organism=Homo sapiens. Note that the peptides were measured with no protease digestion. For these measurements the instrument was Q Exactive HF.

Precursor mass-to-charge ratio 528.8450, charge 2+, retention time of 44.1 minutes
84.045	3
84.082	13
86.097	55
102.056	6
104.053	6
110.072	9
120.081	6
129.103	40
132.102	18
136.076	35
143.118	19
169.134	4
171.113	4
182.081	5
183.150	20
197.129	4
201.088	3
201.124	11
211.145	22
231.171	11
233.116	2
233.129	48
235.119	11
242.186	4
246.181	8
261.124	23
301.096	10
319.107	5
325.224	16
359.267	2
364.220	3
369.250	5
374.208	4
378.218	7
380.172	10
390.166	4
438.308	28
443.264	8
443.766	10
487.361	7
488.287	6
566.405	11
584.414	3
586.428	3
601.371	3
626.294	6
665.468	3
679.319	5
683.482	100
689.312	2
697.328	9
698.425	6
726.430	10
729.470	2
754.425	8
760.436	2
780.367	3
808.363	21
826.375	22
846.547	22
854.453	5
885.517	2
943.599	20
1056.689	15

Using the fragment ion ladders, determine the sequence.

The neutral mass is 1055.675 Da for the 2+ precursor at m/z 528.8450.

With water plus a proton (19.018) as the starting point, the y ladder from the C-terminus reads:
y2 246.181: +227.163 = a gap consistent with K + V
y3 359.267: +113.086 = L/I
y4 487.361: +128.094 = K
y5 586.428: +99.067 = V
y6 683.482: +97.054 = P
y7 846.547: +163.065 = Y
y8 943.599: +97.052 = P
Whole peptide (MH+) minus the last y ion: 113.08 = L/I

From a start of one proton (1.007), the b ions read from the N-terminal end:
b2 211.145: +210.138 = a gap consistent with L/I + P
b3 374.208: +163.063 = Y
b? 698.425: +324.217 = unidentified residues
Step from the last b ion to MH+ less water: 340.25 = unidentified residues

Sequence with mass gaps: LPYPVKL(227.163 Da). L is written for L/I.

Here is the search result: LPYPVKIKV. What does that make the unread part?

KV accounts for the 227.163 gap (calc. 227.163).
Whole peptide: calculated 1055.674 Da, measured 1055.675.

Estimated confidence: very high
Identified fragments:
m/z 683.482: y6
m/z 86.097: immonium L/I
m/z 136.076: immonium Y
m/z 438.308: internal PVKI
m/z 211.145: b2
m/z 846.547: y7
m/z 183.150: a2
m/z 943.599: y8
m/z 325.224: internal PVK
m/z 1056.689: precursor
m/z 84.082: immonium K-NH3
m/z 566.405: internal PVKIK
m/z 246.181: y2
m/z 487.361: y4
m/z 698.425: b6
m/z 488.287: internal YPVK
m/z 374.208: b3
m/z 586.428: y5
m/z 359.267: y3